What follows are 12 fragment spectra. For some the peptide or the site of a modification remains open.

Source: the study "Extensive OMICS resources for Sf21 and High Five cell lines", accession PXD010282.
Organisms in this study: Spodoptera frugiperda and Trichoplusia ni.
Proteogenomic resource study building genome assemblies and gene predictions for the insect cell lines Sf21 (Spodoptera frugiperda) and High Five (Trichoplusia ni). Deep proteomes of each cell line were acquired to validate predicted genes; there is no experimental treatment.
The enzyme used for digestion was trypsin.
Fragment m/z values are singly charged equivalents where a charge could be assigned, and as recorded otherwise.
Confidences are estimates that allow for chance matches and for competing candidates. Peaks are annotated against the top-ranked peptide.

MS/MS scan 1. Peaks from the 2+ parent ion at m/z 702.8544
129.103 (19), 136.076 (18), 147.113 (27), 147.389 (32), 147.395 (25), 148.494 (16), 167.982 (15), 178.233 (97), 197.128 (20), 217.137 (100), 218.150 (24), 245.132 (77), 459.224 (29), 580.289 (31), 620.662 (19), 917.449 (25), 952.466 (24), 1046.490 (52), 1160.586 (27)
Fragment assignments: 129.103 y1-H2O | 136.076 immonium Y | 147.113 y1 | 217.137 a2 | 218.150 y2 | 245.132 b2 | 459.224 y8^2 | 580.289 y10^2 | 917.449 y8 | 1046.490 y9
Putative peptide: MIIEHEAQAYAK isolated at M+1
Estimated confidence: 99%
Protein: Alanine--tRNA ligase (LOC113504918, A0A7E5WRG9)

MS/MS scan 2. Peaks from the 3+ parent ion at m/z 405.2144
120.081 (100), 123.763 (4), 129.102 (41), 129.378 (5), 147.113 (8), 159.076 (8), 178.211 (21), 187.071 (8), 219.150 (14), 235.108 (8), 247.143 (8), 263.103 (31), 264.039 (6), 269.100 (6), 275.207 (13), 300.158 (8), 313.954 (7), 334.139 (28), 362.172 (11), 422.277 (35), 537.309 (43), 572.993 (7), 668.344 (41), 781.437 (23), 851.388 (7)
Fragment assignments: 120.081 immonium F | 129.102 y1-H2O | 147.113 y1 | 159.076 internal DA-CO | 187.071 internal DA | 219.150 a2 | 235.108 internal FD-CO | 247.143 b2 | 263.103 internal FD | 275.207 y2 | 300.158 internal DAI | 334.139 internal FDA | 362.172 b3 | 422.277 y3 | 537.309 y4 | 668.344 y5 | 781.437 y6
Putative peptide: VFDAIMN[Deamidated]FKK
Estimated confidence: 99%
Mass error: +0.1 ppm

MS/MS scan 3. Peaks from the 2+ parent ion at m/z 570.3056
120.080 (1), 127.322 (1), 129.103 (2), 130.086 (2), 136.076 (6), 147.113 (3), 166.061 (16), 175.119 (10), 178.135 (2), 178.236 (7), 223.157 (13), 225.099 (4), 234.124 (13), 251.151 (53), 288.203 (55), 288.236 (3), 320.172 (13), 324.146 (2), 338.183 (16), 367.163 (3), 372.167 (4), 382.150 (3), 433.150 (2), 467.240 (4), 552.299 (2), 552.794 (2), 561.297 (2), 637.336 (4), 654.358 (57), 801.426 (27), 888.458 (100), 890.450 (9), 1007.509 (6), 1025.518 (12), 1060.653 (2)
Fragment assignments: 120.080 immonium F | 175.119 y1 | 223.157 a2 | 225.099 internal HS | 251.151 b2 | 288.203 y2 | 338.183 b3 | 367.163 internal PGPD | 372.167 internal HSF | 467.240 b4-H2O | 637.336 y6-NH3 | 654.358 y6 | 801.426 y7 | 888.458 y8 | 1007.509 y9-H2O | 1025.518 y9
Putative peptide: LHSFPGPDIR isolated at M+1
Estimated confidence: 99%

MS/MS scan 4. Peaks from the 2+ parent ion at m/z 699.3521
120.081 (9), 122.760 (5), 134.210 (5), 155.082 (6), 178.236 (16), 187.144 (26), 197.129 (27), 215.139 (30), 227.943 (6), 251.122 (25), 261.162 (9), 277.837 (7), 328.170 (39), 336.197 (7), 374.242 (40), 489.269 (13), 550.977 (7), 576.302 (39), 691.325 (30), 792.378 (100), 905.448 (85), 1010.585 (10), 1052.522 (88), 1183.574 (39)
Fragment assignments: 120.081 immonium F | 187.144 a2 | 197.129 b2-H2O | 215.139 b2 | 261.162 internal FL | 328.170 b3-H2O | 374.242 y3 | 489.269 y4 | 576.302 y5 | 691.325 y6 | 792.378 y7 | 905.448 y8 | 1052.522 y9 | 1183.574 y10
Putative peptide: LTMFLTDSN[Deamidated]NIK
Estimated confidence: 95%
Mass error: -0.8 ppm
Protein: Lysine--tRNA ligase (LOC113493447, A0A7E5VG71)

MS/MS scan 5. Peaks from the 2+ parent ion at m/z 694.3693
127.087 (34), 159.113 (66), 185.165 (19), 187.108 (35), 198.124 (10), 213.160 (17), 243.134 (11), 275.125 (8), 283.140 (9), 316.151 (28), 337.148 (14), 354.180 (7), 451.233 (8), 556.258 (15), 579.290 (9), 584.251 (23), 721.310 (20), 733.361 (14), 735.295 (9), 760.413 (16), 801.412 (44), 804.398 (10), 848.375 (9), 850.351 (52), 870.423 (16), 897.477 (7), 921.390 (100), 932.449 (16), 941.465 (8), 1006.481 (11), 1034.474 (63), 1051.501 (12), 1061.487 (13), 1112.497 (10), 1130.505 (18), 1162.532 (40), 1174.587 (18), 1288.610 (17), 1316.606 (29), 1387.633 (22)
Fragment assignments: 185.165 a2 | 213.160 b2 | 579.290 y10-NH3^2 | 801.412 y7 | 932.449 y8 | 1061.487 y9 | 1174.587 y10
Putative peptide: LVLEMPESQVNK isolated at M+1
Estimated confidence: 85%
Protein: Seipin (LOC113505082, A0A7E5WTB1)

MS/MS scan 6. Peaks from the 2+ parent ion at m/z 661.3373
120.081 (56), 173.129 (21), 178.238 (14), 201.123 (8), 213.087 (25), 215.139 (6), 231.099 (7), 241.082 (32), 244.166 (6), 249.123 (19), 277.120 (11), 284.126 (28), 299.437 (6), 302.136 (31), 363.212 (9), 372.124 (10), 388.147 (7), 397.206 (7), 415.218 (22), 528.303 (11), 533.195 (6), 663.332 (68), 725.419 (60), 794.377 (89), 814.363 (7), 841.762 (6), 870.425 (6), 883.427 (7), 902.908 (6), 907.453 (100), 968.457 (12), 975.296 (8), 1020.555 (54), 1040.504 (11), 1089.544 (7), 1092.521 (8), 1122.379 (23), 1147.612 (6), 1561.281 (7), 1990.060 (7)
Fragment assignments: 173.129 internal LS-CO | 201.123 internal LS | 284.126 b3-H2O | 302.136 b3 | 397.206 b4-H2O | 415.218 b4 | 528.303 b5 | 663.332 y7 | 794.377 y8 | 907.453 y9 | 1020.555 y10
Putative peptide: N[Deamidated]SVLLMGLSDSGK
Estimated confidence: 85%
Mass error: +0.4 ppm
Protein: Signal recognition particle receptor subunit beta (LOC113498464, A0A7E5W0W9)

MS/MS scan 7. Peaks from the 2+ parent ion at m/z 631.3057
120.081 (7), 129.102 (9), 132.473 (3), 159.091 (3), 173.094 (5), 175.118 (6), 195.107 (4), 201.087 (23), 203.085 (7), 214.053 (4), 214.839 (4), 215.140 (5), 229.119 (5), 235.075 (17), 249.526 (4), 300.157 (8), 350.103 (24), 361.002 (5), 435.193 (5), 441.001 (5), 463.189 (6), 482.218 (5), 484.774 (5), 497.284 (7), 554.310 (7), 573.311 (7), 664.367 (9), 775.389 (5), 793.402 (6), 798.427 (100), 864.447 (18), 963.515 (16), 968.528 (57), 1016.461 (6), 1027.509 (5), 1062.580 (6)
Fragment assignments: 120.081 immonium F | 175.118 y1 | 229.119 internal DL | 235.075 b2 | 350.103 b3 | 435.193 a4 | 463.189 b4 | 497.284 y4 | 554.310 y5 | 798.427 y7
Putative peptide: M[Oxidation]SDLPFGPPQR isolated at M+1
Estimated confidence: 99%
Protein: ATP synthase F(0) complex subunit e, mitochondrial (LOC113492330, A0A7E5VBD6)

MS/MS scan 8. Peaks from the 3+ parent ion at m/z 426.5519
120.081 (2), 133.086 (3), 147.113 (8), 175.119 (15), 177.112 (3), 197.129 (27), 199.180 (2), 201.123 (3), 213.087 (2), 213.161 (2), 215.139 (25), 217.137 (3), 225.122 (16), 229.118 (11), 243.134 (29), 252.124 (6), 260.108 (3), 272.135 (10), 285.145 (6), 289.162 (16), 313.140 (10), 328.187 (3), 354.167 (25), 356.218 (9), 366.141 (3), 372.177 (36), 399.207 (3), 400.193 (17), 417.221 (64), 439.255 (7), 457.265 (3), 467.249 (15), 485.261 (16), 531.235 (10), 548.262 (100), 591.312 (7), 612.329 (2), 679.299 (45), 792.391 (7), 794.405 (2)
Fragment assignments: 175.119 y1 | 215.139 a2 | 225.122 b2-H2O | 243.134 b2 | 260.108 internal MQ | 272.135 y2-NH3 | 289.162 y2 | 354.167 b3-H2O | 356.218 internal LEI | 372.177 b3 | 399.207 y3-H2O | 400.193 y3-NH3 | 417.221 y3 | 457.265 a4 | 467.249 b4-H2O | 485.261 b4 | 531.235 y4-NH3 | 548.262 y4 | 679.299 y5 | 792.391 y6
Putative peptide: ELEILMMQNR isolated at M+1
Estimated confidence: 99%

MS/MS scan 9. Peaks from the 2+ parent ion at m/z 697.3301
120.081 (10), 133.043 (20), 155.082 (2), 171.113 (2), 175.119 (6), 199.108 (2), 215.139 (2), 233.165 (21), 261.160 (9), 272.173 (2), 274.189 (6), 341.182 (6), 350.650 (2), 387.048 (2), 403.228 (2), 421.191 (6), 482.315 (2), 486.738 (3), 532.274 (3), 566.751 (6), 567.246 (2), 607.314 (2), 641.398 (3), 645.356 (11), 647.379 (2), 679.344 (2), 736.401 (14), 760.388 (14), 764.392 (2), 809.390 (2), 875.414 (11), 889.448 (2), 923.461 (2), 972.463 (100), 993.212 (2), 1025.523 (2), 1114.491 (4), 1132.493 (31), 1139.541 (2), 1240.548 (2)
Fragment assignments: 120.081 immonium F | 133.043 immonium C(cam) | 175.119 y1 | 233.165 a2 | 261.160 b2 | 274.189 y2 | 403.228 y3 | 421.191 b3 | 486.738 y8^2 | 532.274 y4 | 566.751 y9^2 | 645.356 y5 | 760.388 y6 | 875.414 y7 | 972.463 y8 | 1114.491 y9-H2O | 1132.493 y9
Putative peptide: FLC[Carbamidomethyl]PDDLEEVR isolated at M+1
Estimated confidence: 99%

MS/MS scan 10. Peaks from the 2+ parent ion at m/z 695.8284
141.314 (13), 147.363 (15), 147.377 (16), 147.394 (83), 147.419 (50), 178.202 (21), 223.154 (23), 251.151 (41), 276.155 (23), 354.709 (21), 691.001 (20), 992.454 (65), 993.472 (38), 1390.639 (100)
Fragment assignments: 223.154 a2 | 251.151 b2 | 276.155 y2 | 992.454 y8
Putative peptide: HLM[Oxidation]PAQYQEEK isolated at M+1
Estimated confidence: 80%

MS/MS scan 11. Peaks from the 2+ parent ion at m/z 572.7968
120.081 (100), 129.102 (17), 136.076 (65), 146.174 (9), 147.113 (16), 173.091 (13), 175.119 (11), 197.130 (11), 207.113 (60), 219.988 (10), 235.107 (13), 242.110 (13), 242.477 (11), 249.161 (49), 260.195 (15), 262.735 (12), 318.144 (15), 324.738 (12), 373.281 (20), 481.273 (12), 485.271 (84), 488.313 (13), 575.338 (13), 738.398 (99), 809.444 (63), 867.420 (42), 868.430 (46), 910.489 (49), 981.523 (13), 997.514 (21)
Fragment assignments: 120.081 immonium F | 129.102 y1-H2O | 136.076 immonium Y | 147.113 y1 | 173.091 internal TA | 207.113 a2 | 235.107 b2 | 260.195 y2 | 318.144 b3-H2O | 373.281 y3 | 488.313 y4 | 575.338 y5 | 738.398 y6 | 809.444 y7 | 910.489 y8 | 997.514 y9
Putative peptide: FSTAYSN[Deamidated]LLK
Estimated confidence: 98%
Mass error: -1.9 ppm

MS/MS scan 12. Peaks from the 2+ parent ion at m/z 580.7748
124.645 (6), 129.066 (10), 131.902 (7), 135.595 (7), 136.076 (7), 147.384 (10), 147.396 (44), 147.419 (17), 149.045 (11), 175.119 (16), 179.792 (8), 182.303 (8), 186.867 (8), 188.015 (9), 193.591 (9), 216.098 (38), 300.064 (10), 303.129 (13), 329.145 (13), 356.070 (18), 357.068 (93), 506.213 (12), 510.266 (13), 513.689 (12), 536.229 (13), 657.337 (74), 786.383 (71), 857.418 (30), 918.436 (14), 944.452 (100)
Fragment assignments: 136.076 immonium Y | 175.119 y1 | 216.098 b2 | 303.129 b3 | 510.266 y4 | 657.337 y5 | 786.383 y6 | 857.418 y7 | 944.452 y8
Putative peptide: TNSAEFTAYR isolated at M+1
Estimated confidence: 99%
Protein: Leukocyte receptor cluster member 8 homolog (LOC113495723, A0A7E5VQ66)